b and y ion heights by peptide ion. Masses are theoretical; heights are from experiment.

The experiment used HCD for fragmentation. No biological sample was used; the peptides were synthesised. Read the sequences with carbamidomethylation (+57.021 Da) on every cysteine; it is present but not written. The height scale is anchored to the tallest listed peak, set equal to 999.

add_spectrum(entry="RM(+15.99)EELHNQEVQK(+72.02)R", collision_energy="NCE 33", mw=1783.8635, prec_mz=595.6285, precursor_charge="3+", msms=[(175.119, 331, "y1"), (281.618, 29, "b4^2"), (375.235, 446, "y2"), (406.690, 516, "b6^2"), (433.186, 50, "b3"), (463.711, 580, "b7^2"), (503.294, 209, "y3"), (527.740, 342, "b8^2"), (555.786, 146, "y8^2"), (562.229, 444, "b4"), (592.262, 373, "b9^2"), (602.362, 324, "y4"), (612.328, 175, "y9^2"), (641.796, 61, "b10^2"), (675.313, 999, "b5"), (705.825, 42, "b11^2"), (731.405, 402, "y5"), (812.372, 266, "b6"), (814.888, 20, "y12^2"), (859.463, 339, "y6"), (926.415, 56, "b7"), (973.506, 460, "y7"), (1110.565, 37, "y8")])

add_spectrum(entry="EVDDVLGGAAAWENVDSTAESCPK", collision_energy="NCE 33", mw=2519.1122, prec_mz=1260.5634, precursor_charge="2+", msms=[(229.118, 259, "b2"), (244.166, 631, "y2"), (404.196, 458, "y3"), (459.172, 999, "b4"), (491.228, 586, "y4"), (558.241, 353, "b5"), (620.271, 507, "y5"), (691.308, 458, "y6"), (792.356, 269, "y7"), (856.405, 243, "b9"), (879.388, 889, "y8"), (994.415, 744, "y9"), (1093.483, 405, "y10"), (1207.526, 464, "y11"), (1336.568, 714, "y12"), (1522.648, 871, "y13"), (1593.685, 549, "y14"), (1664.722, 561, "y15"), (1792.781, 262, "y17"), (1849.802, 541, "y18")])

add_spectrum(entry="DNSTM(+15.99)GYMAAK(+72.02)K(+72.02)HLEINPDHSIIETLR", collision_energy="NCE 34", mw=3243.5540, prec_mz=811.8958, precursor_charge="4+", msms=[(175.119, 705, "y1"), (230.077, 708, "b2"), (288.203, 69, "y2"), (317.109, 141, "b3"), (389.251, 149, "y3"), (484.780, 466, "y8^2"), (518.293, 237, "y4"), (590.820, 400, "y10^2"), (631.377, 590, "y5"), (647.841, 183, "y11^2"), (704.383, 52, "y12^2"), (729.730, 106, "y17^3"), (744.461, 560, "y6"), (753.409, 144, "y18^3"), (768.904, 75, "y13^2"), (777.089, 228, "y19^3"), (820.769, 373, "y20^3"), (825.446, 229, "y14^2"), (831.493, 999, "y7"), (875.123, 117, "y21^3"), (893.976, 641, "y15^2"), (894.130, 368, "y22^3"), (943.142, 95, "y23^3"), (968.552, 624, "y8"), (994.034, 318, "y16^2"), (1081.498, 246, "b18^2"), (1083.579, 150, "y9"), (1094.092, 322, "y17^2"), (1129.611, 454, "y18^2"), (1165.129, 366, "y19^2"), (1180.632, 661, "y10"), (1230.649, 277, "y20^2"), (1294.675, 286, "y11"), (1340.692, 177, "y22^2"), (1407.759, 131, "y12"), (1536.802, 215, "y13"), (1649.886, 143, "y14")])

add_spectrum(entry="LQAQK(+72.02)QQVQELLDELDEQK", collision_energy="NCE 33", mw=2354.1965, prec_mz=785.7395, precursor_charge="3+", msms=[(147.113, 999, "y1"), (242.150, 685, "b2"), (275.171, 285, "y2"), (313.187, 285, "b3"), (385.214, 268, "b6^2"), (404.214, 203, "y3"), (441.246, 152, "b4"), (449.243, 253, "b7^2"), (519.241, 472, "y4"), (616.306, 660, "y10^2"), (632.325, 246, "y5"), (641.362, 280, "b5"), (761.368, 424, "y6"), (769.420, 201, "b6"), (876.395, 821, "y7"), (897.479, 438, "b7"), (989.479, 634, "y8"), (996.547, 186, "b8"), (1102.563, 259, "y9"), (1231.605, 308, "y10"), (1253.648, 146, "b10")])